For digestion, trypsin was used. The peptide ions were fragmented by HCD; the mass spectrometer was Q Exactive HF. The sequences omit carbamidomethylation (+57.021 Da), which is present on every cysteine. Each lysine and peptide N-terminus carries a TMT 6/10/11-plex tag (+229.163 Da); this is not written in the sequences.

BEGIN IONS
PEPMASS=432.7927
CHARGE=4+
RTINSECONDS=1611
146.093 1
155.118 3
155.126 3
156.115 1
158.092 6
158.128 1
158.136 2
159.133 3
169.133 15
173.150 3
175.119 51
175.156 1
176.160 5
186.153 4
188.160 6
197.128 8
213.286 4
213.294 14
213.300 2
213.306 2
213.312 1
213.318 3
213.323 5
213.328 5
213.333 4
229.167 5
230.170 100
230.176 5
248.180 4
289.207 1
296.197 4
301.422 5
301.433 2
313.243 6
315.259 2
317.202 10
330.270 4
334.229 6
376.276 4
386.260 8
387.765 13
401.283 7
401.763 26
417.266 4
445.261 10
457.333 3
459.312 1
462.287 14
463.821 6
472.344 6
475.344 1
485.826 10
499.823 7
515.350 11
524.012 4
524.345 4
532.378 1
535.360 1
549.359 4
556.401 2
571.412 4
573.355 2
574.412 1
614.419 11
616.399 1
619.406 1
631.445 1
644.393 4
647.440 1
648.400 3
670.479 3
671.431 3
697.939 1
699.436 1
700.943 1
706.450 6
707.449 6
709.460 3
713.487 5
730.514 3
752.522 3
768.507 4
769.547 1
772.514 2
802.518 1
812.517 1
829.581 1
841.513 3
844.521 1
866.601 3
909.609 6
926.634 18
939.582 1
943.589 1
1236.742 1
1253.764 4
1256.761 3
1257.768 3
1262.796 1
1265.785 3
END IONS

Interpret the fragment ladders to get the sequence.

The neutral mass of the precursor (m/z 432.7927, 4+) is 1727.142 Da.

y series (read from the C-terminus; start 19.018, water plus a proton):
y1 175.119: +156.101 = R
y2 532.378: +357.259 = K(+229.16)
y3 631.445: +99.067 = V
y4 730.514: +99.069 = V
y5 829.581: +99.067 = V
y6 926.634: +97.053 = P
Interval from the last y ion to the full peptide (MH+): 801.51 = a stretch that the mass alone does not identify

From the N-terminus, the b series, with one proton (1.007) as its origin:
b1 317.202: +316.195 = S with the terminal +229.16
b2 445.261: +128.059 = Q
b3 802.518: +357.257 = K(+229.16)

Assigned peptide SQKPVVVKR, theoretical mass 1727.139 Da.

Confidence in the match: 99%
Assignments: y1-NH3 at 158.092; y1 at 175.119; tag ion at 230.170; a1 at 289.207; int. PVV at 296.197; b1 at 317.202; b3++ at 401.763; a2 at 417.266; b2 at 445.261; y6++ at 463.821; b5++ at 499.823; y2-NH3 at 515.350; y2 at 532.378; b6++ at 549.359; int. VVK at 556.401; y3-NH3 at 614.419; y3 at 631.445; y4-NH3 at 713.487; y4 at 730.514; int. PVVVK at 752.522; b3 at 802.518; y5 at 829.581; y6-NH3 at 909.609; y6 at 926.634